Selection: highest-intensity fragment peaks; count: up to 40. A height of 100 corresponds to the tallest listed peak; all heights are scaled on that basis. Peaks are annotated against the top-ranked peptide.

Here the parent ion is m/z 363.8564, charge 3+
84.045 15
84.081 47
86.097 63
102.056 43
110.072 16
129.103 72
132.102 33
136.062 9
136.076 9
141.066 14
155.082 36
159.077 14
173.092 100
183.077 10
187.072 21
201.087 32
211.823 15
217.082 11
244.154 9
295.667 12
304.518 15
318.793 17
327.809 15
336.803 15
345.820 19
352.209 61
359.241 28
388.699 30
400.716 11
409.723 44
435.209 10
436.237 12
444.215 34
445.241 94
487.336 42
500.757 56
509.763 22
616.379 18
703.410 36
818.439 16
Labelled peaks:
84.05  immonium E-H2O
84.08  immonium K-NH3
86.10  immonium L/I
102.06  immonium E
132.10  y1
159.08  int. AD-CO
173.09  a2
183.08  b2-H2O
187.07  int. AD
201.09  b2
217.08  int. SE
352.21  y6 2+
359.24  y3
400.72  y7-H2O 2+
409.72  y7 2+
436.24  y8-H2O 2+
445.24  y8 2+
487.34  y4
500.76  y9-H2O 2+
509.76  y9 2+
616.38  y5
703.41  y6
818.44  y7
Possible sequences:
1. AEADSEKARL - very strong, 99%
PTMs: none | Formula: C44H76N14O18 | Matched intensity: 70% | Backbone bonds with an ion: 8 of 9 | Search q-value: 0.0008 | Protein match: Outer dense fiber protein 2 (ODF2, Q5BJF6) | Residues: 298-307

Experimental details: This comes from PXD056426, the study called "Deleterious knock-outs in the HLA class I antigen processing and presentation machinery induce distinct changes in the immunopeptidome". Biological source: Homo sapiens. Experimental condition: strain: HAP1; material: cultured cells; extract: HLA class I immunopeptides (W6/32 immunoprecipitation). No protease digestion was performed before the peptides were measured. Fragmentation: HCD; instrument: Q Exactive HF.